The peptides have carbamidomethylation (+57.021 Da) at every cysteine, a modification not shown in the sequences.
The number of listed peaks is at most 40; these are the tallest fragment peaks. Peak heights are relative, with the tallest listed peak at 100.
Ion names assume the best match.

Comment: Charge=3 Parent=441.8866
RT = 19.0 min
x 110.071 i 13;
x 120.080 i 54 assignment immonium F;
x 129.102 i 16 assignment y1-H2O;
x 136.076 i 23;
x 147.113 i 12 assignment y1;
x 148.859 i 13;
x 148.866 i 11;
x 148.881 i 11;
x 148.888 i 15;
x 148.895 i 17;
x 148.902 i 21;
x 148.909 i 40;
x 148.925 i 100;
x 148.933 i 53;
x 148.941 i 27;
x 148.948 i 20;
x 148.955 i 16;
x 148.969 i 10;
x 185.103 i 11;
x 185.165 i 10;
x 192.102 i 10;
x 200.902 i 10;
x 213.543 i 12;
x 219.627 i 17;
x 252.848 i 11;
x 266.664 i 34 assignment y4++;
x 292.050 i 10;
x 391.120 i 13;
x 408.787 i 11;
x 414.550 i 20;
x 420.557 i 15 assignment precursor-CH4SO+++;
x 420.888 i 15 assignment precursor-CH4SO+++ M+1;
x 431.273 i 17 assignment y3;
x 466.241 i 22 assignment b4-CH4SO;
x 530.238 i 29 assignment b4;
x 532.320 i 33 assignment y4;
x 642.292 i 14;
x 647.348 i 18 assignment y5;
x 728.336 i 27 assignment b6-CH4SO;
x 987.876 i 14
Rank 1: M[+15.9949]RPEFDTQRK [confident, 99%]
Explained intensity: 35% | Cleavages seen: 5 of 9 | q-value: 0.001 | Neutral mass: 1322.638 Da | Order taken from the database: M1-E4, Q8-R9

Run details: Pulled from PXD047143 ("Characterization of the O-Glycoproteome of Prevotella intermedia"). Sample organism: Prevotella intermedia ATCC 25611 = DSM 20706. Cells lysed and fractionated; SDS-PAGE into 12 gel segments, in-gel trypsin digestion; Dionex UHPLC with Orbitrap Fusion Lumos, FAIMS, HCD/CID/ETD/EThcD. Recorded for this sample: strain: ATCC 25611. The enzyme used for digestion was trypsin. Acquisition was done on Orbitrap Fusion Lumos.